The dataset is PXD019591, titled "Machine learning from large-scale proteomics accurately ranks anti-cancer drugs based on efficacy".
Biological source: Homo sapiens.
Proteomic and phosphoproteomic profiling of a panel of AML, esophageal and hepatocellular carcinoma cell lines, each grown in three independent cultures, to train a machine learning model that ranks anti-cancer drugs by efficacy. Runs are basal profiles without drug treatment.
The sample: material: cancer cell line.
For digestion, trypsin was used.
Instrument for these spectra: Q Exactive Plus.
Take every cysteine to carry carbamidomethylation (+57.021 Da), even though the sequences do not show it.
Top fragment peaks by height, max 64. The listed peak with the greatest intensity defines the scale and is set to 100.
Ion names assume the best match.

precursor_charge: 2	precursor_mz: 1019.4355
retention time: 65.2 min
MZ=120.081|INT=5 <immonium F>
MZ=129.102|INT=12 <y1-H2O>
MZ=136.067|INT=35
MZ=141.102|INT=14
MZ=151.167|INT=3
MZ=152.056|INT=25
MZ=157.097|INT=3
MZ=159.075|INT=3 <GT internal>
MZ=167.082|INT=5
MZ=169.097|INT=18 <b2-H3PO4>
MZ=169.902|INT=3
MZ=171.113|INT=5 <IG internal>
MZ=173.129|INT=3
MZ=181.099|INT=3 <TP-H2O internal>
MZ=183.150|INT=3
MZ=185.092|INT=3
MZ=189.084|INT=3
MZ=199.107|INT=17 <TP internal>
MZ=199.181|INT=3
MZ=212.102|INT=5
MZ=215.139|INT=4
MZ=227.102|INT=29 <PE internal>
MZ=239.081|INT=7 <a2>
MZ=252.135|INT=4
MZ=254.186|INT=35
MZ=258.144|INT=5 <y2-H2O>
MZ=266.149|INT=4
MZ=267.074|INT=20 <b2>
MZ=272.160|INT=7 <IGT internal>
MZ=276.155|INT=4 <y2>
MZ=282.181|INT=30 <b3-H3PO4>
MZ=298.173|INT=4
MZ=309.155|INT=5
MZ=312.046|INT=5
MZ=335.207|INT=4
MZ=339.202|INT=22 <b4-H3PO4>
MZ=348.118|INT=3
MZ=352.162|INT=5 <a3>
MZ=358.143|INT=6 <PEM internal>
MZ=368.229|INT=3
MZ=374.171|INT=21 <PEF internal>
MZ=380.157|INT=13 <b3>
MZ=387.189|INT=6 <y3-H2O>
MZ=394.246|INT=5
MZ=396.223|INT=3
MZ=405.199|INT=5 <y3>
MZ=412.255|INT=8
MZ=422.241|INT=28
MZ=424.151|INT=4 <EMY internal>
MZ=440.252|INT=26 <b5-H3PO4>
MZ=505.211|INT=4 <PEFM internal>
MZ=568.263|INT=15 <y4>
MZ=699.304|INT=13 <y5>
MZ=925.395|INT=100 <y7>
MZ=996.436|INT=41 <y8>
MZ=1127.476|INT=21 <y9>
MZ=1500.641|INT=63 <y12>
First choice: S[Phospho]VIGTPEFMAPEMYEEK
Probability: 0.99
Alternatives: none close
Mods: phosphorylation on S1
Elemental formula: C87H133N18O32PS2
Monoisotopic mass: 2036.8512 Da
Bond coverage: 10 of 16
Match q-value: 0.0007
Order not shown by the fragments: S1-V2, G4-T5, P6-F8, P11-E12, E16-K17